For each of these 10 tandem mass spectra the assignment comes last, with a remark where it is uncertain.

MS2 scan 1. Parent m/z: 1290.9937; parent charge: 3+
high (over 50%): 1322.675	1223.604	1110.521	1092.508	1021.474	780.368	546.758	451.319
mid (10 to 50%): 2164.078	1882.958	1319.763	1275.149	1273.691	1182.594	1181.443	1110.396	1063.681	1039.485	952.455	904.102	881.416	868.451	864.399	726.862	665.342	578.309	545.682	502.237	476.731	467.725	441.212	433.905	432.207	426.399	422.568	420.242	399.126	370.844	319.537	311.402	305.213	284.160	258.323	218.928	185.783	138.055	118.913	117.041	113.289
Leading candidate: [TMTpro]-DSASDTASAIVPSVTPSVDSDDESFSK[TMTpro]DK[TMTpro] isolated at M+1
Confidence: very high
Intensity explained: 53%; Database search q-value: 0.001
Peaks accounted for:
y1	451.319
y14	2164.078
y16++	1182.594
b1	420.242
b3	578.309
b4	665.342
b5	780.368
b6	881.416
b7	952.455
b8	1039.485
b9	1110.521
b10	1223.604
b11	1322.675
b8-H2O	1021.474
b9-H2O	1092.508
internal VPS	284.160
tag ion	305.213

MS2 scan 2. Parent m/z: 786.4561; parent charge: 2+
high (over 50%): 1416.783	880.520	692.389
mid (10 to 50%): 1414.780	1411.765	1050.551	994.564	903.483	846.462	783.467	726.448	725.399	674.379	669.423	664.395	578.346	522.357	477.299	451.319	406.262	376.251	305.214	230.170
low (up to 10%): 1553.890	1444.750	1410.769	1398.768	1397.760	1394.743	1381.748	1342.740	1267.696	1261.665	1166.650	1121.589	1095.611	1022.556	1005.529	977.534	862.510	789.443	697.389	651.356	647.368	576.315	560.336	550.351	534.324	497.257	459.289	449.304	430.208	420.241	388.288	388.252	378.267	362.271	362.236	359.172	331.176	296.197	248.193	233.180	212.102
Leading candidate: [TMTpro]-TATNPGGFAK[TMTpro]
Confidence: very high
Intensity explained: 64%; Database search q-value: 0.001
Peaks accounted for:
y1	451.319
y2	522.357
y3	669.423
y4	726.448
y5	783.467
y6	880.520
y7	994.564
y8	1095.611
y9	1166.650
b1	406.262
b2	477.299
b3	578.346
b4	692.389
b5	789.443
b6	846.462
b7	903.483
b8	1050.551
b9	1121.589
y7-NH3	977.534
b2-H2O	459.289
b3-H2O	560.336
b4-H2O	674.379
a1	378.267
a2	449.304
a3	550.351
a4	664.395
a8	1022.556
internal NP	212.102
internal PGGF	359.172
internal PGGFA	430.208
tag ion	305.214

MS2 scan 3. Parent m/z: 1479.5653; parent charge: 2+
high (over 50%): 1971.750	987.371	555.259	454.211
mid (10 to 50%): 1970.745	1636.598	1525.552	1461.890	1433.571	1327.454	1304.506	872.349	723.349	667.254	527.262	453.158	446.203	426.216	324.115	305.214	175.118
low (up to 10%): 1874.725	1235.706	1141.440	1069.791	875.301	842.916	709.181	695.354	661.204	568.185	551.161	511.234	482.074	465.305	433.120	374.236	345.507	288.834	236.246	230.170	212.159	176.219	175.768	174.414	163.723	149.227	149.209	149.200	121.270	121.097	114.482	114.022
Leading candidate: [+304.2071]-C[+45.9877]TPAC[+45.9877]DPGYQPTPGGGC[+45.9877]QDVDEC[+45.9877]R isolated at M+1
Confidence: high
Peaks accounted for:
y1	175.118
y2	324.115
y3	453.158
y4	568.185
y5	667.254
y12	1327.454
y14	1525.552
y18	1970.745
b1	454.211
b2	555.259
b4	723.349
b5	872.349
b6	987.371
b8	1141.440
b9	1304.506
y4-NH3	551.161
y15-NH3	1636.598
a1	426.216
a2	527.262
a4	695.354
internal PAC[+45.9877]D	433.120
internal PGYQ	446.203
tag ion	305.214
y18 iso1	1971.750

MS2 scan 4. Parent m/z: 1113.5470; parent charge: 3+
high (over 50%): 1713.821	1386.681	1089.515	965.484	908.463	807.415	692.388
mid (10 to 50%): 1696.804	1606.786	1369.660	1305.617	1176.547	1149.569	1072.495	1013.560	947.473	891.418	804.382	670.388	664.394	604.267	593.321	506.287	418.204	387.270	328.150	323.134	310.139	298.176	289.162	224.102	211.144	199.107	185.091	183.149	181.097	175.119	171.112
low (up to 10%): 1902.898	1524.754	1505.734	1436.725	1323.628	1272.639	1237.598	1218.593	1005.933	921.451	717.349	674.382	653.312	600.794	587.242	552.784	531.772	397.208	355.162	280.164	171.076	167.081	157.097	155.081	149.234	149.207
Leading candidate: [TMTpro]-SNSVDTGPSSSLSTPTEPLSPTSSLGEERN isolated at M+1
Confidence: very high
Intensity explained: 84%; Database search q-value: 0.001
Peaks accounted for:
y2	289.162
y3	418.204
y5	604.267
y6	717.349
y7	804.382
y8	891.418
y10	1089.515
y11	1176.547
y13	1386.681
y16	1713.821
b2	506.287
b3	593.321
b4	692.388
b5	807.415
b6	908.463
b7	965.484
b9	1149.569
b11	1323.628
b12	1436.725
y5-NH3	587.242
y10-NH3	1072.495
y13-NH3	1369.660
y16-NH3	1696.804
b4-H2O	674.382
b7-H2O	947.473
b10-H2O	1218.593
b11-H2O	1305.617
b13-H2O	1505.734
b14-H2O	1606.786
a4	664.394
internal GP	155.081
internal PS-CO	157.097
internal PS-H2O	167.081
internal LG	171.112
internal TP-H2O	181.097
internal PL-CO	183.149
internal PS	185.091
internal TP	199.107
internal PL	211.144
internal PLS-H2O	280.164
internal PLS	298.176
internal PTE-H2O	310.139
internal PTE	328.150

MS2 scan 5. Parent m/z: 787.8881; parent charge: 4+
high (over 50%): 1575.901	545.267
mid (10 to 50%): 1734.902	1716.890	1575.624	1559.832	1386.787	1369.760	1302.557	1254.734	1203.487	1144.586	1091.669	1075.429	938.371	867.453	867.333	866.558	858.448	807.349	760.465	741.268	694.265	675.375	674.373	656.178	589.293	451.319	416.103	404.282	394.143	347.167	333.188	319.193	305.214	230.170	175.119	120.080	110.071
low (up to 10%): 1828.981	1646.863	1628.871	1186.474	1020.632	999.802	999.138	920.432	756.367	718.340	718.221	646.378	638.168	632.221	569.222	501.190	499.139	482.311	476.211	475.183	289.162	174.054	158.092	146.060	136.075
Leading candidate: [+304.2071]-K[+304.2071]EPGAYDW[+3.9949]SSIVQHAC[+45.9877]ELEGDR
Confidence: low
Peaks accounted for:
y1	175.119
y3	347.167
y4	476.211
y5	589.293
y6	718.340
y7	867.333
y8	938.371
y9	1075.429
y10	1203.487
y11	1302.557
b2	866.558
b3++	482.311
b4	1020.632
b5	1091.669
b6	1254.734
b7	1369.760
b8	1559.832
b9	1646.863
b10++	867.453
y1-NH3	158.092
b10-H2O++	858.448
b11-H2O	1828.981
imm(H)	110.071
imm(Y)	136.075
tag ion	305.214

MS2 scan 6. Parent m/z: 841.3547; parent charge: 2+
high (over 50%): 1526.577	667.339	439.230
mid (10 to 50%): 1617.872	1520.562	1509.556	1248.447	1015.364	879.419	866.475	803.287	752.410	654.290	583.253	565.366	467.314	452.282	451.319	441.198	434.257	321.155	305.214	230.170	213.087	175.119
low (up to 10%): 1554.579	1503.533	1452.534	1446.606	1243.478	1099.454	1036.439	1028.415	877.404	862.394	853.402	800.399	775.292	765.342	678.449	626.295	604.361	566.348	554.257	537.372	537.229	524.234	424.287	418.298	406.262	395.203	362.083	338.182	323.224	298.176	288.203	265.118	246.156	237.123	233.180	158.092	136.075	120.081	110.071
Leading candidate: [+304.2071]-EC[+45.9877]AC[+45.9877]PDIDTYR
Confidence: high
Peaks accounted for:
y1	175.119
y2	338.182
y3	439.230
y4	554.257
y5	667.339
y7	879.419
y8	1028.415
y9	1099.454
y10	1248.447
b1	434.257
b2	583.253
b3	654.290
b4	803.287
b6	1015.364
b8	1243.478
y1-NH3	158.092
y2-NH3	321.155
y4-NH3	537.229
y6-NH3	765.342
y7-NH3	862.394
a1	406.262
a3	626.295
a4	775.292
internal PD	213.087
internal TY-CO	237.123
internal TY	265.118
internal C[+45.9877]PD	362.083
internal PDID	441.198
imm(Y)	136.075
tag ion	305.214

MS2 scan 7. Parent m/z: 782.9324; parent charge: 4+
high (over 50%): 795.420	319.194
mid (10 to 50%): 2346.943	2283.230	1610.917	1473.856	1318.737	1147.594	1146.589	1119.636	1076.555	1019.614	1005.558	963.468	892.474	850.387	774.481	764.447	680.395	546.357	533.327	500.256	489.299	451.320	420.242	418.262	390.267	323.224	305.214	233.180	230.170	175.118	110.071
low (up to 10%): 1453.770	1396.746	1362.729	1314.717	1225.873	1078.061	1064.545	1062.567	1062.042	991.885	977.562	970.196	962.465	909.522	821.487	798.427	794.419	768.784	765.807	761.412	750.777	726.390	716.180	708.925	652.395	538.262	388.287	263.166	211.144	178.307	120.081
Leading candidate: [TMTpro]-DLFDPIIQ[Deamidated]DRHGGYK[TMTpro]PTDK[TMTpro]
Confidence: moderate
Lower-ranked matches: [TMTpro]-DLFDPIIQDRHGGYK[TMTpro]PTDK[TMTpro] isolated at M+1 (very low)
Deamidation and a 13C precursor both add about 1 Da.
Peaks accounted for for the leading candidate:
y1	451.320
y4	764.447
y7++	708.925
y8	1473.856
y9	1610.917
b1	420.242
b2	533.327
b3	680.395
b4	795.420
b5	892.474
b6	1005.558
a3	652.395
a6	977.562
imm(H)	110.071
imm(F)	120.081
tag ion	305.214

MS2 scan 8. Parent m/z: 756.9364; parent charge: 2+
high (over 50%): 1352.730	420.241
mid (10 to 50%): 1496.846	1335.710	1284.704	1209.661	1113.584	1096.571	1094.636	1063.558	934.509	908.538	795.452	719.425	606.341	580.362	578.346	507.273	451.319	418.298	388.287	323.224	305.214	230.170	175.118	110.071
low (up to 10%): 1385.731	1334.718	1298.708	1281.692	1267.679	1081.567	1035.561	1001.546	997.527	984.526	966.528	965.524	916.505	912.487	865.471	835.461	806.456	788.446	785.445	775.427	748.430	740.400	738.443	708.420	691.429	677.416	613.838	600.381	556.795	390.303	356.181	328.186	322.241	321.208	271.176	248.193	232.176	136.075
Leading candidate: [TMTpro]-LENNHAQLLR isolated at M+1
Confidence: moderate
Peaks accounted for:
y1	175.118
y5	600.381
y8	965.524
b1	418.298
b4	775.427
b5	912.487
y2-NH3	271.176
a1	390.303
imm(H)	110.071
tag ion	305.214
y8 iso1	966.528

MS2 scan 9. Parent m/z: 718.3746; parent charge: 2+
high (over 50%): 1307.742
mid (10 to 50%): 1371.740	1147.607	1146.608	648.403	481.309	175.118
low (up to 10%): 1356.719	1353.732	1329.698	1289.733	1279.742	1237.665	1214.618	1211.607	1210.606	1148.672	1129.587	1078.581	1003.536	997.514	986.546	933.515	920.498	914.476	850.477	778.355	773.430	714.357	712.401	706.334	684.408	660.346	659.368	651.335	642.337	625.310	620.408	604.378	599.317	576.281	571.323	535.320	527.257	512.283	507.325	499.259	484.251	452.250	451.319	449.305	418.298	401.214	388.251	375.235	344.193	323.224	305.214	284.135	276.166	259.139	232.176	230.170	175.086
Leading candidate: [TMTpro]-M[Oxidation]FLWM[Dioxidation]VTR
Confidence: very low
Lower-ranked matches: [TMTpro]-M[Oxidation]FLW[Dioxidation]MVTR (very low)
The peaks do not settle the modification site.
Peaks accounted for for the leading candidate:
y1	175.118
y2	276.166
y3	375.235
b1	452.250
b2	599.317
b3	712.401
y2-NH3	259.139
y5-H2O	706.334
b2-CH4SO	535.320
b3-CH4SO	648.403
b5-CH4SO	997.514
a2	571.323
a3	684.408
tag ion	305.214

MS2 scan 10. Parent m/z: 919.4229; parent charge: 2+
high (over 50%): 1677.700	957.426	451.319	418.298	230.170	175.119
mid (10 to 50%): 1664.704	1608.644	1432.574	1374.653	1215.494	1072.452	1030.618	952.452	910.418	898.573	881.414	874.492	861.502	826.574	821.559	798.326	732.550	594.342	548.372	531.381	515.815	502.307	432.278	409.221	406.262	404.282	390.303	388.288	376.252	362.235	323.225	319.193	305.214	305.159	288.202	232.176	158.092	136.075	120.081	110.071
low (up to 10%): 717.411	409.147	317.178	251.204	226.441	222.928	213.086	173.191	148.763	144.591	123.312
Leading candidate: [+304.2071]-TTSGDDAC[+45.9877]NLTSFR
Confidence: high
Peaks accounted for:
y1	175.119
y3	409.221
y8	957.426
y9	1072.452
y13	1432.574
b1	406.262
b3	594.342
b6	881.414
b7	952.452
b9	1215.494
y1-NH3	158.092
y2-NH3	305.159
parent-H2O++	910.418
imm(F)	120.081
tag ion	305.214

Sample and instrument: Organism: Mus musculus. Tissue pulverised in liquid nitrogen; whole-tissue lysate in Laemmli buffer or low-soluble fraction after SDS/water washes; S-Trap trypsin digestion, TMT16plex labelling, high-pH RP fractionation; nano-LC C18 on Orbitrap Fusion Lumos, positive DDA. Protein cleavage by trypsin. Spectrometer: Orbitrap Fusion Lumos.